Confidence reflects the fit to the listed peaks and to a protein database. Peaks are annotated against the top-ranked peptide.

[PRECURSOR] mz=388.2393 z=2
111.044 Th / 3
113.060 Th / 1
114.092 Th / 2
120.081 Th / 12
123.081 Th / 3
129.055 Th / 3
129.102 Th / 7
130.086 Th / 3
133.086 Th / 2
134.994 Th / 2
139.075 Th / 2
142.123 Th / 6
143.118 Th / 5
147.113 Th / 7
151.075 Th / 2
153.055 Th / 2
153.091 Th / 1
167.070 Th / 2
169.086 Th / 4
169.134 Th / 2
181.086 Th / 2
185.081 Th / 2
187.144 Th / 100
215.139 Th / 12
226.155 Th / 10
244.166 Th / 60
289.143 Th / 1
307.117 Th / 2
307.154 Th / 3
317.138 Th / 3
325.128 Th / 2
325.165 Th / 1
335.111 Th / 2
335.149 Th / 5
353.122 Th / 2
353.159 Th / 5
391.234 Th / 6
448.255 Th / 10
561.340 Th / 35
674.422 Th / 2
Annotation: imm(F) = 120.081; y1-H2O = 129.102; y1-NH3 = 130.086; y1 = 147.113; a2 = 187.144; b2 = 215.139; y2-H2O = 226.155; y2 = 244.166; y3 = 391.234; y4 = 448.255; y5 = 561.340; y6 = 674.422
Possible peptides:
1. TILGFPK | 0.99
PTMs: none | Intensity explained: 79% | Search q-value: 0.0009 | Species: Synechococcus elongatus | Neutral mass: 774.464 Da | Stretches of unproven order: none

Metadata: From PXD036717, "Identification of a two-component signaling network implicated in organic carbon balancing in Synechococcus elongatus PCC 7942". The sample analysed here came from Synechococcus elongatus PCC 7942 = FACHB-805. Sample conditions: strain: PCC 7942; material: cells; genotype: sucrose export strain (CscB-SPS); extract: streptavidin-enriched biotinylated proteins; comparison: ManS-APEX2 bait versus parent strain without fusion. The proteins had been digested by trypsin. MS instrument: Q Exactive. Charge deconvolution was applied to those fragments whose charge was readable.